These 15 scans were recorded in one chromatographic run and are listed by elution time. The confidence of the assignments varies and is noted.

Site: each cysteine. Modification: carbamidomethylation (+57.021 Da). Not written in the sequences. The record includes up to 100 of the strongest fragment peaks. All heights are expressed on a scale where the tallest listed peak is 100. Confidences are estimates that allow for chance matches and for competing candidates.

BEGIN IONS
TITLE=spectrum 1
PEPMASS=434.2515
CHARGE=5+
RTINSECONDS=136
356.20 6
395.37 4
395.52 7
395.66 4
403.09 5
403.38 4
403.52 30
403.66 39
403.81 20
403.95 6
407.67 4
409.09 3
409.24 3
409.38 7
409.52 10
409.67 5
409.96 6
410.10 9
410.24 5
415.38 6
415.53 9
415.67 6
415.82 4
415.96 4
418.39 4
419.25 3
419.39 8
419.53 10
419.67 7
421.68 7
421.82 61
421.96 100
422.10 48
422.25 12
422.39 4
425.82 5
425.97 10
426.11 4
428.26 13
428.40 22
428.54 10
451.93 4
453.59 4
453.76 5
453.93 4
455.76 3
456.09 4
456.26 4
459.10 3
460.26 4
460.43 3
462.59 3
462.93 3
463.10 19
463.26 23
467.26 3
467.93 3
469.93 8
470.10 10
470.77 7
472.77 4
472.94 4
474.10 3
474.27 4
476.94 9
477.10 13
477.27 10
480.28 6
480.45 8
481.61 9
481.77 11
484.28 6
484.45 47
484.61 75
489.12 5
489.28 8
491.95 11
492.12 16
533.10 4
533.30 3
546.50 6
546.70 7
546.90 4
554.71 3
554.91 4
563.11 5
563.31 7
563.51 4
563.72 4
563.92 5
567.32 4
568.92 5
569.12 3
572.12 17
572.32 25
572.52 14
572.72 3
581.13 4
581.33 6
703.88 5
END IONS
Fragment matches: none made
First choice: no peptide assigned

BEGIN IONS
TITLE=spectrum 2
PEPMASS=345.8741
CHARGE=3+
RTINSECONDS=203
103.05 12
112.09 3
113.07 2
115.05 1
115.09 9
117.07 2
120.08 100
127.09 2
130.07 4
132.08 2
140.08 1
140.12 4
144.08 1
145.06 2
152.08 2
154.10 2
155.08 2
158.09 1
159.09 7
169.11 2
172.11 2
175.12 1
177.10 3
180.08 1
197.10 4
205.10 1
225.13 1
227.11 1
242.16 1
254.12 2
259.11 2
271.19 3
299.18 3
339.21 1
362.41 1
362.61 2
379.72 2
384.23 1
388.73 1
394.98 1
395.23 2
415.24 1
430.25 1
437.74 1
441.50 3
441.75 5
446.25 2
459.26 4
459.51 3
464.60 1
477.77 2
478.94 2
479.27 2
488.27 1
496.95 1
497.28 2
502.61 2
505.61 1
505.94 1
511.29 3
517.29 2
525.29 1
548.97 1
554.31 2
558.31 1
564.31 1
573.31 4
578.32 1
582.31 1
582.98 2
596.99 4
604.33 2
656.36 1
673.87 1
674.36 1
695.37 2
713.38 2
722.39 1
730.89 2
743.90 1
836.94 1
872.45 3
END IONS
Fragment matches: none made
First choice: not identified

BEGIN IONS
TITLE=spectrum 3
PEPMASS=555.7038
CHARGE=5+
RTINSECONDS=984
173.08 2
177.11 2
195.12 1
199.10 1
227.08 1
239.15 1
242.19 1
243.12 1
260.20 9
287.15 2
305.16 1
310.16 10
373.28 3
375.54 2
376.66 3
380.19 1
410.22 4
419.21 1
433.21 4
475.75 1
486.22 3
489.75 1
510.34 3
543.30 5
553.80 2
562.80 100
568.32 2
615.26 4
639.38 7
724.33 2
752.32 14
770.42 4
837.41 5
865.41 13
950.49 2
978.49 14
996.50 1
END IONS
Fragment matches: none made
First choice: unidentified

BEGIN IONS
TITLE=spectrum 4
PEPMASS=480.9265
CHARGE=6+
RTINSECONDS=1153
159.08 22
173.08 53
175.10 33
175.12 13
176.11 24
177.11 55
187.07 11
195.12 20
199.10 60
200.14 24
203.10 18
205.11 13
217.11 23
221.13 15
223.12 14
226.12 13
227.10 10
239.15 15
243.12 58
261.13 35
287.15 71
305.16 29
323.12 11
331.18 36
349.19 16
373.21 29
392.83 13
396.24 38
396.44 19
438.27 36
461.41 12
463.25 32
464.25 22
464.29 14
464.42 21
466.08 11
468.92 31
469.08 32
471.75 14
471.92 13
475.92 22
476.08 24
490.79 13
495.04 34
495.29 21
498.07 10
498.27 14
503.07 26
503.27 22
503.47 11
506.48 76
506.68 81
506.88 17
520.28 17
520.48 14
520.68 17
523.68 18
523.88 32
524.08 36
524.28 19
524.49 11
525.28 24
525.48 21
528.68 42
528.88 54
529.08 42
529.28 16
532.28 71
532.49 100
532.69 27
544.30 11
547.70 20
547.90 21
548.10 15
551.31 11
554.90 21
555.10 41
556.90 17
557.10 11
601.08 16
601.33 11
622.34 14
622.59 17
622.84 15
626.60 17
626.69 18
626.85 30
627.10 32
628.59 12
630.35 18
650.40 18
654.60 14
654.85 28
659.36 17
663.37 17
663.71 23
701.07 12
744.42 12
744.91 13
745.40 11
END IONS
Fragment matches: none made
First choice: not identified

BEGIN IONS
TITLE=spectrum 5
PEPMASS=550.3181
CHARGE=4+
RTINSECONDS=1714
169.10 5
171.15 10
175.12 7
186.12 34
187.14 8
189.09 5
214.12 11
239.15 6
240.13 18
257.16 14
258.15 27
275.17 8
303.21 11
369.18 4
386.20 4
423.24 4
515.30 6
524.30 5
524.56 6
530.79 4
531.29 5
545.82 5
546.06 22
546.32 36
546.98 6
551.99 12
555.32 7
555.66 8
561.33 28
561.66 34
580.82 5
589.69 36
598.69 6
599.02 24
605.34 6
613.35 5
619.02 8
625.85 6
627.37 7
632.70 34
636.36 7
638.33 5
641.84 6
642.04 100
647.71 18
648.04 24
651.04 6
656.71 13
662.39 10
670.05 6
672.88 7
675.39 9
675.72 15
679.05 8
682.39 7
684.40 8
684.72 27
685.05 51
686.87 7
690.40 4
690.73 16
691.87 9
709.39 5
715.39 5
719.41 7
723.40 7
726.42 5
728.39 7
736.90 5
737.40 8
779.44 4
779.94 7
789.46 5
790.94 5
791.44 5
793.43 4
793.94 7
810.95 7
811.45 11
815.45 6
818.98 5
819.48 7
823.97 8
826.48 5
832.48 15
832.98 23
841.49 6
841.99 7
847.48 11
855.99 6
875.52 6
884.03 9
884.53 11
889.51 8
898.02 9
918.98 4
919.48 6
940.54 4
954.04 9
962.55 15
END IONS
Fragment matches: none made
First choice: unknown

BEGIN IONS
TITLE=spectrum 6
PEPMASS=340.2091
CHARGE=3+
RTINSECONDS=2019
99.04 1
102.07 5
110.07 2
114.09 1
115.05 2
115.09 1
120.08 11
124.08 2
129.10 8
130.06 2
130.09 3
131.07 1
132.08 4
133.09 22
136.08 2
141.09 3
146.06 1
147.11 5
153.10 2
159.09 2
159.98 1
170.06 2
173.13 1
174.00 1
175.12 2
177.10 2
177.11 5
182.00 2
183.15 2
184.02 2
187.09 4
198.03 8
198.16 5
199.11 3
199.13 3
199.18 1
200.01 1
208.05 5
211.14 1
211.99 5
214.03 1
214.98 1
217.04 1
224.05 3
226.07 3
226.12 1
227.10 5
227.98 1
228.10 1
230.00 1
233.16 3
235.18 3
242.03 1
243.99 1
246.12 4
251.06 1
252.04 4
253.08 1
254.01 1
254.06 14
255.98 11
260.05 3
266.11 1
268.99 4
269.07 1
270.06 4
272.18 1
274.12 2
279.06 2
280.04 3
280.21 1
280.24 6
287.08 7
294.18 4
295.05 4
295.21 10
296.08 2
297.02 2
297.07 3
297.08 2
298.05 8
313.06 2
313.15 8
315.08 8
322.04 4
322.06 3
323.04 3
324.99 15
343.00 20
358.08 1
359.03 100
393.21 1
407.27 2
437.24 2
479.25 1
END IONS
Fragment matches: none made
First choice: unidentified

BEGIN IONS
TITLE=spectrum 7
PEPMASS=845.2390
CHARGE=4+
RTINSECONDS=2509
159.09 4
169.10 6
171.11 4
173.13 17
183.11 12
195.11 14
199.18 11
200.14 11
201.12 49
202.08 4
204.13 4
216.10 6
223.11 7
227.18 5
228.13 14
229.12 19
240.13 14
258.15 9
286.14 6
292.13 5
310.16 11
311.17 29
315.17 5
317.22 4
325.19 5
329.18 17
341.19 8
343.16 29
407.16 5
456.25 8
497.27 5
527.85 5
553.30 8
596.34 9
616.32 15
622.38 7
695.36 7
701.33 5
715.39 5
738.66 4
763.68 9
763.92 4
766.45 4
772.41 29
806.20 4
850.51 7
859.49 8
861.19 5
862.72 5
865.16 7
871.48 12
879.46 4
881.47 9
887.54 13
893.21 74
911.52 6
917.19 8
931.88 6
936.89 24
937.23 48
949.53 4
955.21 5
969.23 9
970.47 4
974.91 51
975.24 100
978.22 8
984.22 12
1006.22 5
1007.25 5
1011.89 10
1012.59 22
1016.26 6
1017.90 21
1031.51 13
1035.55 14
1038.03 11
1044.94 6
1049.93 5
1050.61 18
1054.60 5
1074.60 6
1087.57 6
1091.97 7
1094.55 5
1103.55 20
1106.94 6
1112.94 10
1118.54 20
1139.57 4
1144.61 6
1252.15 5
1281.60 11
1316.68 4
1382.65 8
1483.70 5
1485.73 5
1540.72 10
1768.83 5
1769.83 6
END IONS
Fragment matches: none made
First choice: unassigned

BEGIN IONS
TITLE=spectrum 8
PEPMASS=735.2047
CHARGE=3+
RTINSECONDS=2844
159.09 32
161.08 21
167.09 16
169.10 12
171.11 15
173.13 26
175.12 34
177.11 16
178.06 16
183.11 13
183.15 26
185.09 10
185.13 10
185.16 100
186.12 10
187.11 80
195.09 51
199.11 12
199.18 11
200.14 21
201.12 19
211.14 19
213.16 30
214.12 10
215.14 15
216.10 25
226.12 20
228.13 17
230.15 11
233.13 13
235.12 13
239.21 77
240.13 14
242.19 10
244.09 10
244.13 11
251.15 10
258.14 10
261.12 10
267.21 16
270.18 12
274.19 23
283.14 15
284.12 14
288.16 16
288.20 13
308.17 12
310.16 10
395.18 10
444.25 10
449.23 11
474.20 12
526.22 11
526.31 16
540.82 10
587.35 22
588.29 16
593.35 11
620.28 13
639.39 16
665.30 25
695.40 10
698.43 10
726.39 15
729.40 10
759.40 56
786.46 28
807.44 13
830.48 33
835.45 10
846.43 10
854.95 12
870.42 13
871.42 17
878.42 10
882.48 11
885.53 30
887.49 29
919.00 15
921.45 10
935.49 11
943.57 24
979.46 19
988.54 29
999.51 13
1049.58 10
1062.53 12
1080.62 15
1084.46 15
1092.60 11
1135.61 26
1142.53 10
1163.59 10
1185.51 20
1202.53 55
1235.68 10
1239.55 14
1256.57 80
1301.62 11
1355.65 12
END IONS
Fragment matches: none made
First choice: no confident match
Part of the spectrum fits: GHLENNPQLEKLLPHIKGNVGFVFTKGDLAEVR (5+, m/z 734.80): y1 175.12, b2 195.09, y2 274.19, b3 308.17, y5 587.35, b6 665.30, y7 759.40, y8 887.49, y9 988.54, y10 1135.61

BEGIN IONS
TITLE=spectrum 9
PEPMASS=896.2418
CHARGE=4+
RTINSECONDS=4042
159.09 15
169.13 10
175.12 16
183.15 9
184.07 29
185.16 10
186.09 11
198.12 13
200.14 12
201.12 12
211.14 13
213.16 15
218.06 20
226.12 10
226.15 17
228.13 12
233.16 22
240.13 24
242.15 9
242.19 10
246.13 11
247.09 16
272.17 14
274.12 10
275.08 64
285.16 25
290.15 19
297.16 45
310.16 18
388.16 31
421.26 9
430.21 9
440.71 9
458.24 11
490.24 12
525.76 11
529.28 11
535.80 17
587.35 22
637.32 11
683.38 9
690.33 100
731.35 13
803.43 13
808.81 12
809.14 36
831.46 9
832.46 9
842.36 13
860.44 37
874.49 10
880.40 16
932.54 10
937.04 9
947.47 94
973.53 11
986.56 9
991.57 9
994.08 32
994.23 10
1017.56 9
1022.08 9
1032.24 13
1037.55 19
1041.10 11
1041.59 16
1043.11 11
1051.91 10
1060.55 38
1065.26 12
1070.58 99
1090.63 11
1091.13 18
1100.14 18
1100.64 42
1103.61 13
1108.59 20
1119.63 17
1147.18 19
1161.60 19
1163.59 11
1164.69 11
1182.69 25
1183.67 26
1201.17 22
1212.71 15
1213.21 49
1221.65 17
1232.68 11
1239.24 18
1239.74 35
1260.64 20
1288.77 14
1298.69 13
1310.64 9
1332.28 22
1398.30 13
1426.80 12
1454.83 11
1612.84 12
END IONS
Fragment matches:
y1 +R	175.12
y2 +P	272.17
y5 +TTI	587.35
y7 +TD	803.43
y9 +GL	973.53
y10 +P	1070.58
y10++	535.80
y11 +I	1183.67
y12 +D	1298.69
y13 +K	1426.80
y15 +GE	1612.84
y18++ +LKK	991.57
y19++ +V	1041.10
y20++ +V	1090.63
y21++ +L	1147.18
y22++ +A	1182.69
y23++ +L	1239.24
y24++ +V	1288.77
y25++ +S	1332.28
y20++ isotope	1091.13
y23++ isotope	1239.74
First choice: [Acetyl]-GCIVDANM[Oxidation]SVLALVVLKKGEKDIPGLTDTTIPR
ID confidence: high, 99%
PTMs: acetylation on the N-terminus and oxidation on M8; Monoisotopic mass: 3580.9208 Da; Mass error: +4.8 ppm

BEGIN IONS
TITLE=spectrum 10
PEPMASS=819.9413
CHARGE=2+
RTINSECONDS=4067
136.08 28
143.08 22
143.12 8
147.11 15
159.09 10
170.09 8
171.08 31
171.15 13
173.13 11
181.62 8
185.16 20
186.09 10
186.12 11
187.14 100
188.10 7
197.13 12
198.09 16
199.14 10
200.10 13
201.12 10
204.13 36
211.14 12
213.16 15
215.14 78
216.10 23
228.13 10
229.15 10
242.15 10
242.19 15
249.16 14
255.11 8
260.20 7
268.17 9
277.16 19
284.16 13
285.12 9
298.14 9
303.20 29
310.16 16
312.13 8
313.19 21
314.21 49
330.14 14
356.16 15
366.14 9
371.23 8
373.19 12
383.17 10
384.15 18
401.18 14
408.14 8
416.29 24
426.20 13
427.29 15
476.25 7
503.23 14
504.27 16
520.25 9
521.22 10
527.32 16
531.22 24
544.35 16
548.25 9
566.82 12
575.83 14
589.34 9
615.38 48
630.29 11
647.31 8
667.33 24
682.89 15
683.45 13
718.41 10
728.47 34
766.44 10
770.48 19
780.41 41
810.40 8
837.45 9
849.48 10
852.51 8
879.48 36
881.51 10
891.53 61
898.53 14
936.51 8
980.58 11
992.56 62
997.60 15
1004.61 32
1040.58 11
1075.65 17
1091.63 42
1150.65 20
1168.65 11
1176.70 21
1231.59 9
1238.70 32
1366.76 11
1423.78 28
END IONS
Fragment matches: none made
First choice: unidentified

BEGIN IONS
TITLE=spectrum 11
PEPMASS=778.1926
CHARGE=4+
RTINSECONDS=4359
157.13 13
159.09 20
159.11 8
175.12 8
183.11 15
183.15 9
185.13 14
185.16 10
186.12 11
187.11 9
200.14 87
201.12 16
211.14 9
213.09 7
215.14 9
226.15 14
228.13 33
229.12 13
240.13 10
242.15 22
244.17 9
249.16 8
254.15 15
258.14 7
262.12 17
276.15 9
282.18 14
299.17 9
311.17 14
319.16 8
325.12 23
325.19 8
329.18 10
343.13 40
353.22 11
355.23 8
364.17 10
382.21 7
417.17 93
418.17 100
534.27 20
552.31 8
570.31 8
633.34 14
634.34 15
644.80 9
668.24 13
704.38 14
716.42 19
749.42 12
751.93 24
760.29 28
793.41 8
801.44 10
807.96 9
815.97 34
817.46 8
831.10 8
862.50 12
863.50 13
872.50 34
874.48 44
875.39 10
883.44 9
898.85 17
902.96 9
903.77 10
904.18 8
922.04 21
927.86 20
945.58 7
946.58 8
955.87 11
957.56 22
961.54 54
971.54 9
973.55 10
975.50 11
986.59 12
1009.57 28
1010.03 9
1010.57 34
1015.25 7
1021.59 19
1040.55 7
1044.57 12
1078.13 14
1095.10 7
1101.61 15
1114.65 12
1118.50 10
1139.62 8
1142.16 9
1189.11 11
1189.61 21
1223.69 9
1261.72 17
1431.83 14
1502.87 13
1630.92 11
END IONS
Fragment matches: none made
First choice: no confident match

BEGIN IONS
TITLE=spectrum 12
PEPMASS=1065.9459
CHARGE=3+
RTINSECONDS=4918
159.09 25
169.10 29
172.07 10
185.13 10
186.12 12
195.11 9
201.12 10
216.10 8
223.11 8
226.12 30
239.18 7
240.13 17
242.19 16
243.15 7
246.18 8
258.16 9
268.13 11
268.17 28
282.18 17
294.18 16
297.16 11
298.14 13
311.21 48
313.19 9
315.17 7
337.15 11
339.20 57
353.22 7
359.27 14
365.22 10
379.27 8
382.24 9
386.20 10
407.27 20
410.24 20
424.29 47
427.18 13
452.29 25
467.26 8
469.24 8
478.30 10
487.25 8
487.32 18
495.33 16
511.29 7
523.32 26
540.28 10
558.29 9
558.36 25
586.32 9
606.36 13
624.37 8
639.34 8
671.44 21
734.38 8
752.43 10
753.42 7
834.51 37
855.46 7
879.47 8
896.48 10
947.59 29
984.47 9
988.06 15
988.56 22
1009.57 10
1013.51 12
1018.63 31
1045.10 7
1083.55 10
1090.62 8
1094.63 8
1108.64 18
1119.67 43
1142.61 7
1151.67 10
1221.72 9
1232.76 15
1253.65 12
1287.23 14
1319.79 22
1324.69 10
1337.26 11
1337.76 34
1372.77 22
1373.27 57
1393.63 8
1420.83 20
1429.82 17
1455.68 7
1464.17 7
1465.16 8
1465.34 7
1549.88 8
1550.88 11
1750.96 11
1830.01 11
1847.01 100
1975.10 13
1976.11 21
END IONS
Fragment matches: none made
First choice: no peptide assigned

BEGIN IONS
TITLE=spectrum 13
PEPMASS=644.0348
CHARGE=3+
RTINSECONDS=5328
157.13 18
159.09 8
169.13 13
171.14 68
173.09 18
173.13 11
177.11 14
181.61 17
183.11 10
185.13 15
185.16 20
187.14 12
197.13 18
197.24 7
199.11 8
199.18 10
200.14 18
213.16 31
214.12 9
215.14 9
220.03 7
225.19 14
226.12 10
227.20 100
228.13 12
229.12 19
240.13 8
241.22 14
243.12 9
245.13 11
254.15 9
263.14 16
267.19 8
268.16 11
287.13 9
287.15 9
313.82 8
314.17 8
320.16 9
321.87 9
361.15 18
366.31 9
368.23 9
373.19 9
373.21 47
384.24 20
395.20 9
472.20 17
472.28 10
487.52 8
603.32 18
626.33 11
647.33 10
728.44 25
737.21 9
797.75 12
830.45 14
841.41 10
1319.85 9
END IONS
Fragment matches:
y3 +PEK	373.21
y4 +V	472.28
y5 +M	603.32
y7 +NL	830.45
b2 +VL	213.16
a2	185.16
First choice: VLVPFQFGVLNLMVPEK
ID confidence: fairly high, 90%
PTMs: none; Monoisotopic mass: 1929.0798 Da; Mass error: +1.4 ppm

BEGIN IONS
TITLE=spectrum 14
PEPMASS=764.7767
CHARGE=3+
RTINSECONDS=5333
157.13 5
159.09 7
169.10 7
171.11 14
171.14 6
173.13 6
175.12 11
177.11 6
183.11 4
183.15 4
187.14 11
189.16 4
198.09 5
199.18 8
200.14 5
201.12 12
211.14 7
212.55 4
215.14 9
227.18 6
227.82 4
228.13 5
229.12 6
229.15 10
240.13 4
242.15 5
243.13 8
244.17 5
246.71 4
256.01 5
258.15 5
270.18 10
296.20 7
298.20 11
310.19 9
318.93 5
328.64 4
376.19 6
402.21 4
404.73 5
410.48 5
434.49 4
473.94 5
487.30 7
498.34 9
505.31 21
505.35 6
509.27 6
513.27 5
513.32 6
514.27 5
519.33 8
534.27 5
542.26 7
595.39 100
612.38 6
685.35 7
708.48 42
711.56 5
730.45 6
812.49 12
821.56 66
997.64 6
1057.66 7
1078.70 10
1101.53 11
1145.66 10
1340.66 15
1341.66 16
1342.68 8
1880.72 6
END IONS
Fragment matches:
y1 +R	175.12
y4 +PLL	498.34
y5 +P	595.39
y5++	298.20
y6 +L	708.48
y7 +I	821.56
y10 +GSI	1078.70
b2 +GL	171.11
b3 +A	242.15
b12	1101.53
b6-NH3	509.27
b15-H2O	1340.66
internal-IS-CO	173.13
internal-IS-H2O	183.11
internal-LP-CO	183.15
internal-II-CO	199.18
internal-IS	201.12
internal-LP	211.14
internal-II	227.18
internal-ISG-H2O	240.13
internal-ISG	258.15
b15-H2O isotope	1341.66
First choice: GLANGLCISGSALGSIILPPLLR
ID confidence: fairly high, 90%
PTMs: only the fixed ones; Monoisotopic mass: 2291.3035 Da; Mass error: +2.1 ppm

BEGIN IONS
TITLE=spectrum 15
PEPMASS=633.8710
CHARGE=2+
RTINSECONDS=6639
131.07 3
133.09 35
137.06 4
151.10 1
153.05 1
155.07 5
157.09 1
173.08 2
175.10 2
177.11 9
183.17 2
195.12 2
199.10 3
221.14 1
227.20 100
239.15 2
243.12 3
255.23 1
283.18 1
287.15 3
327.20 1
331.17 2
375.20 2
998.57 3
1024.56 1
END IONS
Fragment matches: none made
First choice: no confident match

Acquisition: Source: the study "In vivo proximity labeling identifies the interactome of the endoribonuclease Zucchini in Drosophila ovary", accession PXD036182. The sample was sourced from Drosophila melanogaster. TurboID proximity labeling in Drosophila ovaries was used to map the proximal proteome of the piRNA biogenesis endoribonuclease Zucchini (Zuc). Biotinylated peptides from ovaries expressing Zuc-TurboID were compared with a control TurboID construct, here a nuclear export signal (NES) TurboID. Sample details: material: ovary; genotype: transgenic Zucchini-TurboID; treatment: bait: Zucchini-TurboID; extract: streptavidin-enriched biotinylated peptides. Cleaved with trypsin. Setup: Orbitrap Eclipse, HCD.